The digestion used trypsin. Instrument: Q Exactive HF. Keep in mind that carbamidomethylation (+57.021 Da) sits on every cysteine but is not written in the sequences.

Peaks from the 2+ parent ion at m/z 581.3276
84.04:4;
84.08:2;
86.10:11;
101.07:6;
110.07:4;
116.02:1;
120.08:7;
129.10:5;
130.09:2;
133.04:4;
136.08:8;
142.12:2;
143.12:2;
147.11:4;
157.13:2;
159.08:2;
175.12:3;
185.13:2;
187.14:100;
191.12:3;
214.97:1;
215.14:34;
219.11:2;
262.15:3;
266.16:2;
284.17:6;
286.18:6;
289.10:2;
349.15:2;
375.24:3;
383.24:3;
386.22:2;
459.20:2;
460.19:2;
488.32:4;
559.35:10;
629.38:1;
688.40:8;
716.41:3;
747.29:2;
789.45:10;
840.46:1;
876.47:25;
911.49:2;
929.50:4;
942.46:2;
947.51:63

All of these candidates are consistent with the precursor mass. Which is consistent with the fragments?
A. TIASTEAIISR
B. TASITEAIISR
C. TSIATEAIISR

(A)

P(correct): 99%
Annotation:
ion	m/z
a2+	187.14
y9+	947.51
b2+	215.14
y8+	876.47
imm. L/I	86.10
y7+	789.45
y5+	559.35
y6+	688.40
b3+	286.18
imm. E-H2O	84.04
y4+	488.32
y9-H2O+	929.50
y1+	175.12
y2+	262.15
y3+	375.24
y7-H2O++	386.22
internal IA-CO	157.13
internal IA	185.13
internal AS	159.08
Probably co-isolated: QGYQCQVCSFVVHK/3 at m/z 580.60, with y1+ 147.11, y2+ 284.17, b3+ 349.15, y3+ 383.24, y5+ 629.38, y6+ 716.41